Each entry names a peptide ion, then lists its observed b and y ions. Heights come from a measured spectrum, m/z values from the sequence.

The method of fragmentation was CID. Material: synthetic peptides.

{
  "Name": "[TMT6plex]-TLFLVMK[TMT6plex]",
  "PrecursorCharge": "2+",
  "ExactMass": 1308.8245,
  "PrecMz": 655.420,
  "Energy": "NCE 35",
  "productMz": [331.218, 376.276, 433.772, 444.302, 490.314, 507.316, 591.370, 606.385, 704.454, 719.469, 803.523, 866.537, 934.563, 979.621],
  "relInt": [38.0, 39.0, 2.0, 53.0, 2.0, 100.0, 72.0, 77.0, 75.0, 70.0, 69.0, 84.0, 20.0, 39.0],
  "label": ["b_1", "y_1", "y_5^2+", "b_2", "y_6^2+", "y_2", "b_3", "y_3", "b_4", "y_4", "b_5", "y_5", "b_6", "y_6"]
}

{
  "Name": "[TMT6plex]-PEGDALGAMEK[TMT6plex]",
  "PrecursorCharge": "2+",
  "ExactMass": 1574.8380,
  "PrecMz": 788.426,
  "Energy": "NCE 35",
  "productMz": [376.276, 456.266, 505.318, 513.287, 532.286, 628.314, 636.359, 699.351, 707.396, 764.417, 812.435, 869.457, 877.501, 940.494, 948.539, 1063.566, 1071.534, 1120.587, 1200.577, 1249.630],
  "relInt": [25.0, 26.0, 11.0, 5.0, 2.0, 100.0, 15.0, 23.0, 10.0, 37.0, 20.0, 12.0, 14.0, 14.0, 79.0, 5.0, 10.0, 24.0, 16.0, 3.0],
  "label": ["y_1", "b_2", "y_2", "b_3", "y_8^2+", "b_4", "y_3", "b_5", "y_4", "y_5", "b_6", "b_7", "y_6", "b_8", "y_7", "y_8", "b_9", "y_9", "b_10", "y_10"]
}

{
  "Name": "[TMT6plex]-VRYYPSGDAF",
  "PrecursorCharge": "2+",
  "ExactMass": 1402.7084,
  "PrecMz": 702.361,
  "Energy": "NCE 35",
  "productMz": [454.763, 485.340, 498.279, 526.790, 584.303, 593.257, 619.822, 648.403, 756.320, 811.466, 995.551, 1052.573, 1075.484, 1167.600, 1238.637],
  "relInt": [2.0, 1.0, 2.0, 2.0, 100.0, 6.0, 22.0, 2.0, 1.0, 7.0, 1.0, 1.0, 1.0, 3.0, 2.0],
  "label": ["b_5^2+", "b_2", "b_6^2+", "b_7^2+", "b_8^2+", "y_6", "b_9^2+", "b_3", "y_7", "b_4", "b_6", "b_7", "y_9", "b_8", "b_9"]
}

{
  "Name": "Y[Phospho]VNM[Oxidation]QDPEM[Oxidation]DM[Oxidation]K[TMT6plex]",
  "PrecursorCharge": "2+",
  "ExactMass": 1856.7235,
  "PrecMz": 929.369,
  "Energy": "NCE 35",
  "productMz": [376.276, 457.148, 506.238, 523.311, 604.184, 627.781, 638.338, 701.299, 732.242, 758.320, 785.373, 807.854, 847.269, 914.416, 1011.469, 1073.365, 1126.496, 1220.400, 1254.554, 1335.427, 1401.590, 1482.462],
  "relInt": [11.0, 4.0, 3.0, 6.0, 17.0, 3.0, 7.0, 17.0, 19.0, 38.0, 12.0, 4.0, 57.0, 2.0, 100.0, 5.0, 34.0, 4.0, 7.0, 4.0, 3.0, 2.0],
  "label": ["y_1", "b_3", "y_6^2+", "y_2", "b_4", "y_8^2+", "y_3", "y_9^2+", "b_5", "y_10^2+", "y_4", "y_11^2+", "b_6", "y_5", "y_6", "b_8", "y_7", "b_9", "y_8", "b_10", "y_9", "b_11"]
}

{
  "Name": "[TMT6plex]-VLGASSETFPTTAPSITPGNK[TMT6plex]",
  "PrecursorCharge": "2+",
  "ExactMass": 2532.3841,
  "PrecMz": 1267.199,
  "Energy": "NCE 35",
  "productMz": [376.276, 442.323, 490.319, 499.344, 547.340, 570.381, 644.393, 657.413, 658.375, 744.445, 745.441, 858.525, 873.488, 945.557, 974.536, 1042.609, 1103.084, 1113.646, 1121.604, 1214.694, 1218.657, 1315.742, 1319.704, 1412.795, 1420.752, 1491.789, 1559.863, 1660.911, 1675.874, 1788.958, 1789.953, 1876.985, 1890.006, 1964.017],
  "relInt": [2.0, 4.0, 3.0, 4.0, 2.0, 10.0, 74.0, 8.0, 1.0, 7.0, 36.0, 4.0, 25.0, 6.0, 33.0, 100.0, 53.0, 27.0, 67.0, 12.0, 4.0, 4.0, 6.0, 89.0, 14.0, 41.0, 15.0, 9.0, 4.0, 10.0, 8.0, 4.0, 15.0, 3.0],
  "label": ["y_1", "b_2", "y_2", "b_3", "y_3", "b_4", "y_4", "b_5", "y_11^2+", "b_6", "y_5", "y_6", "b_7", "y_7", "b_8", "y_8", "y_20^2+", "y_9", "b_9", "y_10", "b_10", "y_11", "b_11", "y_12", "b_12", "b_13", "y_13", "y_14", "b_15", "b_16", "y_15", "y_16", "b_17", "y_17"]
}

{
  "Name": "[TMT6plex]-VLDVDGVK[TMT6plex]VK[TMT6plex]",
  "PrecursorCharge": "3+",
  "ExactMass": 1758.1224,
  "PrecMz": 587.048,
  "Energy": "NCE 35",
  "productMz": [329.239, 376.276, 416.805, 442.323, 475.344, 494.850, 552.363, 557.350, 601.897, 642.900, 656.418, 659.411, 692.434, 715.953, 771.445, 832.602, 927.535],
  "relInt": [4.0, 5.0, 4.0, 2.0, 4.0, 100.0, 4.0, 20.0, 29.0, 6.0, 2.0, 5.0, 5.0, 10.0, 41.0, 3.0, 1.0],
  "label": ["b_1", "y_1", "y_3^2+", "b_2", "y_2", "y_5^2+", "y_6^2+", "b_3", "y_7^2+", "b_8^2+", "b_4", "y_8^2+", "b_9^2+", "y_9^2+", "b_5", "y_3", "b_7"]
}

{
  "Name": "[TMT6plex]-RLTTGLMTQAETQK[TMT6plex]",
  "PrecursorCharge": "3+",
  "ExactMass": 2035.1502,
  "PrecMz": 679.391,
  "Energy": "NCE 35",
  "productMz": [300.705, 303.195, 367.716, 376.276, 379.740, 386.271, 403.234, 436.282, 467.264, 501.802, 504.334, 517.788, 552.326, 583.308, 600.403, 605.382, 616.355, 639.850, 651.874, 668.361, 701.451, 716.395, 734.425, 758.472, 766.919, 769.408, 805.462, 825.950, 830.948, 871.556, 933.520, 1002.597, 1034.568, 1103.644, 1165.608, 1231.703, 1302.740, 1431.783],
  "relInt": [4.0, 5.0, 1.0, 28.0, 2.0, 1.0, 4.0, 8.0, 1.0, 21.0, 33.0, 4.0, 31.0, 5.0, 3.0, 58.0, 81.0, 1.0, 62.0, 25.0, 3.0, 100.0, 41.0, 9.0, 37.0, 4.0, 45.0, 11.0, 28.0, 11.0, 15.0, 15.0, 7.0, 8.0, 3.0, 4.0, 2.0, 2.0],
  "label": ["b_3^2+", "y_3^2+", "y_4^2+", "y_1", "b_5^2+", "b_1", "y_5^2+", "b_6^2+", "y_6^2+", "b_7^2+", "y_2", "y_7^2+", "b_8^2+", "y_8^2+", "b_3", "y_3", "b_9^2+", "y_9^2+", "b_10^2+", "y_10^2+", "b_4", "b_11^2+", "y_4", "b_5", "b_12^2+", "y_12^2+", "y_5", "y_13^2+", "b_13^2+", "b_6", "y_6", "b_7", "y_7", "b_8", "y_8", "b_9", "b_10", "b_11"]
}

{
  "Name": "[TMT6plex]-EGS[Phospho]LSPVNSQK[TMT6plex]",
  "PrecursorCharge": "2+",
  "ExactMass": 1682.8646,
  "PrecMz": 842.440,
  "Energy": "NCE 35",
  "productMz": [359.213, 376.276, 416.234, 504.334, 583.233, 591.366, 696.317, 705.409, 783.349, 804.478, 880.401, 901.530, 979.470, 988.562, 1093.513, 1101.646, 1268.645, 1308.603, 1325.666],
  "relInt": [11.0, 13.0, 7.0, 5.0, 2.0, 15.0, 1.0, 22.0, 11.0, 6.0, 2.0, 100.0, 8.0, 43.0, 6.0, 53.0, 2.0, 3.0, 4.0],
  "label": ["b_1", "y_1", "b_2", "y_2", "b_3", "y_3", "b_4", "y_4", "b_5", "y_5", "b_6", "y_6", "b_7", "y_7", "b_8", "y_8", "y_9", "b_10", "y_10"]
}

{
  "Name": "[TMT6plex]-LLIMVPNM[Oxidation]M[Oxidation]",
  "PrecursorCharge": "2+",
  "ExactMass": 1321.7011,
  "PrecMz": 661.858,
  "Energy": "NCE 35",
  "productMz": [313.089, 456.338, 524.184, 569.422, 623.253, 700.463, 754.293, 799.531, 1010.627, 1157.662],
  "relInt": [1.0, 1.0, 86.0, 5.0, 7.0, 9.0, 4.0, 100.0, 2.0, 2.0],
  "label": ["y_2", "b_2", "y_4", "b_3", "y_5", "b_4", "y_6", "b_5", "b_7", "b_8"]
}